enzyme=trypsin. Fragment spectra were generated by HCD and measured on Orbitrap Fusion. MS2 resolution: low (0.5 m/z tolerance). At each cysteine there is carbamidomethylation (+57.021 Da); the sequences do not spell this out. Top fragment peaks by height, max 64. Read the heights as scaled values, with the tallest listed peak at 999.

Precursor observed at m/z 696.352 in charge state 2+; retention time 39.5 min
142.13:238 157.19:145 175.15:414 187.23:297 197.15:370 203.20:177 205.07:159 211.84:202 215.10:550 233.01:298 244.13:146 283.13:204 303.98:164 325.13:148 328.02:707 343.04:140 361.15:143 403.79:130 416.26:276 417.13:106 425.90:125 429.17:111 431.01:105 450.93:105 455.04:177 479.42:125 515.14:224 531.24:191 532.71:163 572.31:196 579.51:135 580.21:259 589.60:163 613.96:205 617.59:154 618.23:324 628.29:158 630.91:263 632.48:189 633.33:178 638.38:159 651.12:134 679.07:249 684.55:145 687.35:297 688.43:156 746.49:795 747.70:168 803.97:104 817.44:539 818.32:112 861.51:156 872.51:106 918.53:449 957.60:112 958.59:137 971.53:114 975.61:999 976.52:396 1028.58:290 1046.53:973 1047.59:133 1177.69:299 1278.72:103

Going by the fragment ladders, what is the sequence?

The precursor m/z of 696.352 at charge 2+ translates to a neutral mass of 1390.689 Da.

Here is the y series, read from the C-terminus and starting from water plus a proton (19.018):
y1 175.15: +156.13 = R
y3 416.26: +241.11 = maybe K/Q + L/I; order not shown
y4 531.24: +114.98 = D
y5 632.48: +101.24 = T
y6 746.49: +114.01 = N
y7 817.44: +70.95 = A
y8 918.53: +101.09 = T
y9 975.61: +57.08 = G
y10 1046.53: +70.92 = A
y11 1177.69: +131.16 = M
y12 1278.72: +101.03 = T
From the last y ion up to MH+: 112.98 = L/I

Take a proton (1.007) as the start and read the b series from the N-terminus:
b2 215.10: +214.09 = maybe D + V, or L/I + T; order not shown
b? 861.51: +646.41 = an unresolved gap

Reading, N- to C-terminus: LTMAGTANTD[241.11]R (unresolved stretches are given as masses). Each L may be isoleucine.

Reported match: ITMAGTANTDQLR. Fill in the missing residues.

241.11 = QL (calculated 241.143)
The whole peptide comes to 1390.687 Da, against 1390.689 measured.

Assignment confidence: 99%
Ions assigned: 157.19 is y1-H2O | 175.15 is y1 | 187.23 is a2 | 197.15 is b2-H2O | 215.10 is b2 | 416.26 is y3 | 417.13 is y3 13C | 531.24 is y4 | 589.60 is y11(2+) | 628.29 is b7-H2O | 632.48 is y5 | 687.35 is p-H2O(2+) | 746.49 is y6 | 817.44 is y7 | 818.32 is y7 13C | 861.51 is b9 | 918.53 is y8 | 975.61 is y9 | 1028.58 is y10-H2O | 1046.53 is y10 | 1047.59 is y10 13C | 1177.69 is y11 | 1278.72 is y12